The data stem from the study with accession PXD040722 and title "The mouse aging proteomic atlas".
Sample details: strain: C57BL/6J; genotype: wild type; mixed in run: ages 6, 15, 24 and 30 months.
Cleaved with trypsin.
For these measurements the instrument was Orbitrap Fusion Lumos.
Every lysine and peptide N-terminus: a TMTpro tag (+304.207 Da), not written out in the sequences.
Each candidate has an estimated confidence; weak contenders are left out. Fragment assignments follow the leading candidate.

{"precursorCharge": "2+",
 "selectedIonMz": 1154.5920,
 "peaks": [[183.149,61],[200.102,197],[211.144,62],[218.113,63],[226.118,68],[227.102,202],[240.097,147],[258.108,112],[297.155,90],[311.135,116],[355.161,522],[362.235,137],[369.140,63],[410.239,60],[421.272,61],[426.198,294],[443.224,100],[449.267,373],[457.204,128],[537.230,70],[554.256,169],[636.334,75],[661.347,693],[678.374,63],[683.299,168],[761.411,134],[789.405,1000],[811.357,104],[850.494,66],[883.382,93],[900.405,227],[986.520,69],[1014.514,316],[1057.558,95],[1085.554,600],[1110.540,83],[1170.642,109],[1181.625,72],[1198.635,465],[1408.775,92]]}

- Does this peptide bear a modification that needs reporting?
  None.

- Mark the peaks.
  218.113 is y2 +QA, 900.405 is y8, 1110.540 is y10 +PL, 362.235 is b1 +G, 449.267 is b2 +S, 661.347 is b4 +PD, 789.405 is b5 +Q, 1014.514 is b7 +PQ, 1085.554 is b8 +A, 1198.635 is b9 +L, 1408.775 is b11 +PL, 200.102 is y2-H2O, 457.204 is y4-H2O, 883.382 is y8-NH3, 421.272 is a2, 761.411 is a5, 986.520 is a7, 1057.558 is a8, 1170.642 is a9, 183.149 is internal-LP-CO, 211.144 is internal-LP, 226.118 is internal-QP, 227.102 is internal-PE, 240.097 is internal-EQ-H2O, 258.108 is internal-EQ, 297.155 is internal-PQA, 355.161 is internal-PEQ, 410.239 is internal-PQAL, 426.198 is internal-PEQA, 554.256 is internal-PEQAQ, 636.334 is internal-PLPEQA, 683.299 is internal-PEQAQE

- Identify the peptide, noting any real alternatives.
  {"GSPDQPQALPLPEQAQEQA": "99%"}

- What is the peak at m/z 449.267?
  The ion b2 gives the peak at m/z 449.267; it corresponds to the first 2 residues (GS), charge 1+.

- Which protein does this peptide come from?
  Apolipoprotein A-IV (Apoa4, P06728), residues 362 to 380.